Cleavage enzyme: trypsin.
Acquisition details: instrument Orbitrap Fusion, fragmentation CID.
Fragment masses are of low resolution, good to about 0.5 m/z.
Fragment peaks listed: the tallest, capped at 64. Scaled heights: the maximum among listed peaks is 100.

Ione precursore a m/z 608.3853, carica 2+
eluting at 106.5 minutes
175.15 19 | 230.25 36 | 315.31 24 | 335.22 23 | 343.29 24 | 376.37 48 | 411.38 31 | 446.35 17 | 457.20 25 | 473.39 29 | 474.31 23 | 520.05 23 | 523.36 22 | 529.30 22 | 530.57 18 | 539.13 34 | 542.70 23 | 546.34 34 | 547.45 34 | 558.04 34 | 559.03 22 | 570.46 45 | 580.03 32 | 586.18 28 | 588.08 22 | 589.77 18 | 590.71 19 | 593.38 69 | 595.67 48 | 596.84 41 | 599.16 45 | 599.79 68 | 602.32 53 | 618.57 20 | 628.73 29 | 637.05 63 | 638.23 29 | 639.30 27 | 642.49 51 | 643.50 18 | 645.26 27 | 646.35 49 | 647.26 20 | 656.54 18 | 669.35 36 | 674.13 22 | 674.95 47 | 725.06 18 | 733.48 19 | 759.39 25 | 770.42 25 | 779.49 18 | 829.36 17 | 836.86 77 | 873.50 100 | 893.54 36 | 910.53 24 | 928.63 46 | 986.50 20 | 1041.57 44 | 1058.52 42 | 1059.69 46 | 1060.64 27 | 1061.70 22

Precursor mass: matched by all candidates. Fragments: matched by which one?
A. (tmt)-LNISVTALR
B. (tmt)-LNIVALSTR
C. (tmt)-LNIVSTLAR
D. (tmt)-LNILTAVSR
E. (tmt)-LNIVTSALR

Choice E, (tmt)-LNIVTSALR. Matching b and y ions: 11 for A, 10 for B, 11 for C, 8 for D and 13 for E.

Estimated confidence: 0.99
Assignments: 175.15 (y1), 446.35 (y4), 646.35 (y6), 759.39 (y7), 873.50 (y8), 343.29 (b1), 457.20 (b2), 570.46 (b3), 669.35 (b4), 770.42 (b5), 928.63 (b7), 1041.57 (b8), 529.30 (y5-H2O), 910.53 (b7-H2O), 315.31 (a1), 599.79 (prec-H2O²⁺), 647.26 (y6+i)